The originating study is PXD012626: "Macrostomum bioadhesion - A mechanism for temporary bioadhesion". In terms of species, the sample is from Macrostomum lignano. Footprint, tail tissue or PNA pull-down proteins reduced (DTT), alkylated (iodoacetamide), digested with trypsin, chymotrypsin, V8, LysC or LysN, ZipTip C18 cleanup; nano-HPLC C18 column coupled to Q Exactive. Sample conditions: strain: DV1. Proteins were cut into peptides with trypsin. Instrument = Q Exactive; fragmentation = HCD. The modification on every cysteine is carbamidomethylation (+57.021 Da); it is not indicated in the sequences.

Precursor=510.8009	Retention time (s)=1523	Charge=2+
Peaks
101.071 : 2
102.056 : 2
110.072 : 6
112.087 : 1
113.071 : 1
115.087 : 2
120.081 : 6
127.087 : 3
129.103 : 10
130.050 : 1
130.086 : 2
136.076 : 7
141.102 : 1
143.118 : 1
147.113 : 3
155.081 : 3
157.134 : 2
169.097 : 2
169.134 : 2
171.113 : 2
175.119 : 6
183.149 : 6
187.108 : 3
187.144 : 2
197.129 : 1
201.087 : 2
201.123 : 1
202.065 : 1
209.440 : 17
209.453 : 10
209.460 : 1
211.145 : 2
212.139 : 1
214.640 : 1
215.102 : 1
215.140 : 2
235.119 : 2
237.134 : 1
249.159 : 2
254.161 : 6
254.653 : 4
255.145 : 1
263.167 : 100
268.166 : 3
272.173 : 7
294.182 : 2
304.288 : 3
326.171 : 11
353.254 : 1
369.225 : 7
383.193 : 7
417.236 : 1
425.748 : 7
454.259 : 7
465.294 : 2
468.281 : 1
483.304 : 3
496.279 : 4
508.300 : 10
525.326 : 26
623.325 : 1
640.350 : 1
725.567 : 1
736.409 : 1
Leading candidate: LGPLDPRPR, probability 0.99
Calculated monoisotopic mass: 1019.5876 Da; Neutral mass: 1019.587 Da; Residues the ladder does not order: P6-R7
Peaks accounted for: immonium R-NH3 (112.087), internal GP-CO (127.087), a2 (143.118), internal GP (155.081), b2 (171.113), y1 (175.119), internal PL-CO (183.149), internal PL (211.145), y2-H2O (254.161), y4-NH3(2+) (254.653), y2-NH3 (255.145), y4(2+) (263.167), b3 (268.166), y2 (272.173), internal PLD (326.171), internal GPLD (383.193), y7-NH3(2+) (417.236), y7(2+) (425.748), y8(2+) (454.259), a5 (468.281), b5 (496.279), y4-NH3 (508.300), y4 (525.326), y5-NH3 (623.325), y5 (640.350), y6-NH3 (736.409)